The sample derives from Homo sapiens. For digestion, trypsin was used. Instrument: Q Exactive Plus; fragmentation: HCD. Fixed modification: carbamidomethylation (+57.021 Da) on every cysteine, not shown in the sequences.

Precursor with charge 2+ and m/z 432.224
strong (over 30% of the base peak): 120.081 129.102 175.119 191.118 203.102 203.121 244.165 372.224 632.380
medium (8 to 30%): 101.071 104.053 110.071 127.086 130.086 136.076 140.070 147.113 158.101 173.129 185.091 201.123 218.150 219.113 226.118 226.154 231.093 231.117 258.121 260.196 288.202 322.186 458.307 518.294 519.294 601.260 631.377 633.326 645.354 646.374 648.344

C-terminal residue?
Lysine, K.

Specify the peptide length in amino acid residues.
7 amino acid residues.

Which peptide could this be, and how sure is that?
MVNFPQK
ID confidence: high, 95%

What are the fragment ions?
101.071 is imm Q | 104.053 is imm M | 120.081 is imm F | 129.102 is y1-H2O | 130.086 is y1-NH3 | 147.113 is y1 | 203.121 is a2 | 231.117 is b2 | 372.224 is y3 | 519.294 is y4 | 633.326 is y5

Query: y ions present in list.
y1, y3, y4 and y5.

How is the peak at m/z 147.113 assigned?
The signal at m/z 147.113 corresponds to y1, namely the last residue (K), charge 1+.